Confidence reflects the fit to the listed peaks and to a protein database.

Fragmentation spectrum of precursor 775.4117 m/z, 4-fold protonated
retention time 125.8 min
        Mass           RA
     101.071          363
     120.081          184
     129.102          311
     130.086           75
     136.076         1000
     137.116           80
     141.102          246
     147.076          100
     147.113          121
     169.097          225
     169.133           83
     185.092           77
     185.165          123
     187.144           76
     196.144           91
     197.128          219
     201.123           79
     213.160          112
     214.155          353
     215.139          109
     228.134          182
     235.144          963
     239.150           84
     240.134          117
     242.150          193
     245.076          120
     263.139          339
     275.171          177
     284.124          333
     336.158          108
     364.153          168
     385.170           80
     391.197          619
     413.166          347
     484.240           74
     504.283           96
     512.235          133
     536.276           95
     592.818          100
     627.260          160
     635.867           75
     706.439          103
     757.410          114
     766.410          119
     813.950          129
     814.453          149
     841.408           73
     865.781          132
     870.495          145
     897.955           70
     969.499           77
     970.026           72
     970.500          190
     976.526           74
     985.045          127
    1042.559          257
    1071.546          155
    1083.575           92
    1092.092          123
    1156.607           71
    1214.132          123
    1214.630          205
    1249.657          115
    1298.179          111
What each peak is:
imm Y	136.076
a2	235.144
b3	391.197
imm Q	101.071
QL-CO internal	214.155
PADE internal	413.166
b2	263.139
PAD internal	284.124
y18++	1042.559
PA-CO internal	141.102
PA internal	169.097
y21++ iso1	1214.630
QL internal	242.150
VQ internal	228.134
y2	275.171
PADEVD internal	627.260
y14++ iso1	814.453
y15++	870.495
PADEV internal	512.235
y23+++	865.781
y14++	813.950
y17++	985.045
y19++	1092.092
y21++	1214.132
DE internal	245.076
y22++	1249.657
y13++	757.410
y23++	1298.179
y1	147.076
b4	504.283
y19-NH3++	1083.575
y11++	635.867
y17-NH3++	976.526
y20++	1156.607
Suggested sequence: YVQLPADEVDTQLLQDAARKEALQQKQ, 99%
Mods: none
Elemental formula: C134H220N38O46
Calculated monoisotopic mass: 3097.6044 Da
Precursor error: +4.3 ppm
Matched intensity: 70%
From protein: U6 snRNA-associated Sm-like protein LSm2 (LSM2, Q9Y333)

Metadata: The sample comes from Homo sapiens. Recorded for this sample: material: breast tumour tissue (FFPE) spiked with super-SILAC mix. Fragmentation used: HCD.